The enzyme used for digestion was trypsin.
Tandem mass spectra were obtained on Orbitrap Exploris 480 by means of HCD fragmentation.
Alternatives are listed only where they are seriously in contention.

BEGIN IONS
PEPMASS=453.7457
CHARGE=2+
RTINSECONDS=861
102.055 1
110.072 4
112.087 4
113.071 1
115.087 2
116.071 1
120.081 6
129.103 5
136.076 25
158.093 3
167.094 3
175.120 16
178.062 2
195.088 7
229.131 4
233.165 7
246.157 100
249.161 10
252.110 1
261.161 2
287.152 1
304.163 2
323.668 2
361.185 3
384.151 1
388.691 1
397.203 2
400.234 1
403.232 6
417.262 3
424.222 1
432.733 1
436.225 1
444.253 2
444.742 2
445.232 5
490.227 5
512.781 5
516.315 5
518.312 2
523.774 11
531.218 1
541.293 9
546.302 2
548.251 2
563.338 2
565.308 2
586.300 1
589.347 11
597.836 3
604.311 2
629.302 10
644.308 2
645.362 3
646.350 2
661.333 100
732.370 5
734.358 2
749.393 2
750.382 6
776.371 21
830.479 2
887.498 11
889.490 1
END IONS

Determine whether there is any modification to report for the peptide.
None.

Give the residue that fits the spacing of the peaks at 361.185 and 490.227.
The gap comes to 129.042. The residue that fits is glutamate (E), residue mass 129.043.

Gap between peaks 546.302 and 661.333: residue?
They sit 115.031 apart, and that matches aspartate (D) (residue mass 115.027).

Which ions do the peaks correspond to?
b5 661.33, y2 246.16, y6-NH3 776.37, y1 175.12, y5-NH3 629.30, a2 233.17, imm. F 120.08, precursor-NH3^2+ 445.23, y4 490.23, b6 732.37, imm. R-NH3 112.09, y2-NH3 229.13, y1-NH3 158.09, b3 417.26, y3 361.19, b2 261.16, b4 546.30, internal-FRED 548.25, y6^2+ 397.20, precursor-H2O^2+ 444.74, b5-NH3 644.31, y5^2+ 323.67, a4 518.31, y6-NH3^2+ 388.69, b3-NH3 400.23, imm. E 102.06

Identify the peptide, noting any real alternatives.
IFREDAR - 99%